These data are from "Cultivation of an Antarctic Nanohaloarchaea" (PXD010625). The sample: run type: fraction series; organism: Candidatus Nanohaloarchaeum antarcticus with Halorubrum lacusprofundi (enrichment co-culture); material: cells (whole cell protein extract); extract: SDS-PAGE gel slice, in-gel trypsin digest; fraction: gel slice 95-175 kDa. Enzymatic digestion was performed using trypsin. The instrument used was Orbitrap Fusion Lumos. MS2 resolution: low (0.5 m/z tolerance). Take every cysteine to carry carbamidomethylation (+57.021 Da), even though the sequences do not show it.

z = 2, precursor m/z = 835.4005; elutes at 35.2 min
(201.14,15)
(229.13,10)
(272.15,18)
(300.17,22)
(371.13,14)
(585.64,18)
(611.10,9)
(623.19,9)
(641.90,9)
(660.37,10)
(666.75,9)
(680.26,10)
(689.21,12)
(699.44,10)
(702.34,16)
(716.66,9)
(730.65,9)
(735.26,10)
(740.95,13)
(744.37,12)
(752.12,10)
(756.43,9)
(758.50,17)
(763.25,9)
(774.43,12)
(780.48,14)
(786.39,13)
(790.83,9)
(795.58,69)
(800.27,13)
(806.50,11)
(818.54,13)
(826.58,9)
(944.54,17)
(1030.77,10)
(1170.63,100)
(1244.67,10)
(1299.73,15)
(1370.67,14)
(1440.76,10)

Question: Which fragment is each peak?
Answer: 758.50 is y6 | 944.54 is y8 | 1170.63 is y10 | 1299.73 is y11 | 1370.67 is y12 | 229.13 is b2 | 300.17 is b3 | 371.13 is b4 | 272.15 is a3 | 201.14 is a2 or y2-NH3 | 826.58 is prec-H2O++

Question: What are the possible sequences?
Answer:
#1 DIAAEPESVFEYTAK - 99%

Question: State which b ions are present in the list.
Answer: b2, b3 and b4.

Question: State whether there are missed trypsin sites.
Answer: The peptide contains none.

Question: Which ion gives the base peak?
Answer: It is y10 at m/z 1170.63: the last 10 residues (PESVFEYTAK), charge 1+.